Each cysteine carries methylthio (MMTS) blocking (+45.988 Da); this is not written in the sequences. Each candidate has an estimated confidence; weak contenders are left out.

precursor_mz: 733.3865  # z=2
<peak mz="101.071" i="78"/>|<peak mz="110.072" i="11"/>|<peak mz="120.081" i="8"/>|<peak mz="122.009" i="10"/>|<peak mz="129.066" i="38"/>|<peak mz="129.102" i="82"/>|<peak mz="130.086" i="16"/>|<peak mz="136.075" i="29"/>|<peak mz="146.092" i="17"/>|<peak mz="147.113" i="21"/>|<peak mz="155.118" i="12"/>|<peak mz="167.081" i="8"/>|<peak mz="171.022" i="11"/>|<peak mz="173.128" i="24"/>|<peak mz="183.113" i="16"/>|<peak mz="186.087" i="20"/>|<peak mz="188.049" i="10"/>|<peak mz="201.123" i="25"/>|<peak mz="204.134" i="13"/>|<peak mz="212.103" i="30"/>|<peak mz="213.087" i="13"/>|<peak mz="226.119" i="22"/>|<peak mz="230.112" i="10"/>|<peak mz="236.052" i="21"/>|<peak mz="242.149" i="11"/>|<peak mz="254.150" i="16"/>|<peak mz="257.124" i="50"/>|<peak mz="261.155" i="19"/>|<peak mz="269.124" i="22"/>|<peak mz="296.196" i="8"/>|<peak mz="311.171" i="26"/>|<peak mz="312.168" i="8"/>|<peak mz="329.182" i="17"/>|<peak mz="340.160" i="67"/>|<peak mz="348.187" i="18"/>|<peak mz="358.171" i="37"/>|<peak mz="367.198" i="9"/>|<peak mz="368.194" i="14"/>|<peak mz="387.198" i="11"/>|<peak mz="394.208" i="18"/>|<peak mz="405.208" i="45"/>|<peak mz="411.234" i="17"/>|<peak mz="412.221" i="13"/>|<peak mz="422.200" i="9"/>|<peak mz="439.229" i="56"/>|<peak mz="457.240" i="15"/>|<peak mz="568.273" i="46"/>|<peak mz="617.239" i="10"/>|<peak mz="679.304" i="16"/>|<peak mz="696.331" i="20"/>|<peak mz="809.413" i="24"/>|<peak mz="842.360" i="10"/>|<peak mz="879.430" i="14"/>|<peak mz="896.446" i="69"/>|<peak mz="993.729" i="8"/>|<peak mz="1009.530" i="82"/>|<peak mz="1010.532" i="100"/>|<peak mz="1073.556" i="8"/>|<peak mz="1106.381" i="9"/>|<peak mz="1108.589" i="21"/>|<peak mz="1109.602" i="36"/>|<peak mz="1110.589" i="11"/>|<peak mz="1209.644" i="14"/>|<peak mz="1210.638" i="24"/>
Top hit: AGQTVISLQYGSNK 99%
Modifications: none
Elemental formula: C63H104N18O22
Monoisotopic mass: 1464.7573 Da
Protein match: Transgelin (LOC103505812, A0A3Q0IKN8)
Residues the ladder does not order: A1-G2
Annotated peaks:
101.071  a2
129.066  b2
129.102  y1-H2O
130.086  y1-NH3
136.075  immonium Y
147.113  y1
173.128  internal TV-CO
183.113  internal TV-H2O
186.087  internal GQ
201.123  internal TV
212.103  internal QT-H2O
230.112  internal QT
242.149  internal LQ
257.124  b3
261.155  y2
311.171  internal QTV-H2O
329.182  internal QTV
340.160  b4-H2O
348.187  y3
358.171  b4
387.198  y4-H2O
405.208  y4
439.229  b5-H2O
457.240  b5
568.273  y5
679.304  y6-NH3
696.331  y6
809.413  y7
896.446  y8
1009.530  y9
1010.532  y9 13C
1108.589  y10
1209.644  y11

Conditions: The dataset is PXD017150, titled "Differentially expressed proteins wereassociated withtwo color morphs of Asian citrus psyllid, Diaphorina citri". This one is from Diaphorina citri. Protease: trypsin. The instrument in this experiment was Q Exactive.